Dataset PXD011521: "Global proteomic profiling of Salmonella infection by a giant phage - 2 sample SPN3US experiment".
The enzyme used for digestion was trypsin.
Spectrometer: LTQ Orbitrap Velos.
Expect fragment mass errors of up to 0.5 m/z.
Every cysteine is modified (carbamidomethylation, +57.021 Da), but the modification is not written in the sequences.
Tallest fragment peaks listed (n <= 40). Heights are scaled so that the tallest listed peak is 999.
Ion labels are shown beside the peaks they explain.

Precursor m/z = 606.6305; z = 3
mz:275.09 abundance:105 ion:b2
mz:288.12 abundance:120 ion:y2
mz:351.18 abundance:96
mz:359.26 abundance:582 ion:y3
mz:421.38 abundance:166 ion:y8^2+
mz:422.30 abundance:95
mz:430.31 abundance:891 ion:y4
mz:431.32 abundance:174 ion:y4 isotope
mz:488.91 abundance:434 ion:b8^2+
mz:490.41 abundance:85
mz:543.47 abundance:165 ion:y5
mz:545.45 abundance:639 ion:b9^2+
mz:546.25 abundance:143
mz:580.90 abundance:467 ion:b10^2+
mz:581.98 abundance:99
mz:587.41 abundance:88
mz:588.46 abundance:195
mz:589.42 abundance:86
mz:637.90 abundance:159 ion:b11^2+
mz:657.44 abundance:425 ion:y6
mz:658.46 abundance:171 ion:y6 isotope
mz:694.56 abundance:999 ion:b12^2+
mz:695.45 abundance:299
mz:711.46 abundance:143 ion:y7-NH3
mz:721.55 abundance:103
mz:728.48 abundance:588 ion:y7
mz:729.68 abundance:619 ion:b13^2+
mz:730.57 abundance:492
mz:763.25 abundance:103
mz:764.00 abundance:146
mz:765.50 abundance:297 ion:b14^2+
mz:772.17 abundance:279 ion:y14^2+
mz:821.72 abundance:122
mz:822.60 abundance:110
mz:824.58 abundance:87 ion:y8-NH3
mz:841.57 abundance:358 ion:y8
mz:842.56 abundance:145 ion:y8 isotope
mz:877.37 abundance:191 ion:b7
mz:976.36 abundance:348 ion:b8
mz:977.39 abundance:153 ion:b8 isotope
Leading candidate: NCPMMDQVIANIAALR picked at isotope +1 90%
Modified residues: only the fixed ones
Molecular formula: C75H129N23O23S3
Theoretical neutral mass: 1815.8794 Da
Share of listed intensity explained: 79%
Order not shown by the fragments: N1-C2, P3-Q7, L15-R16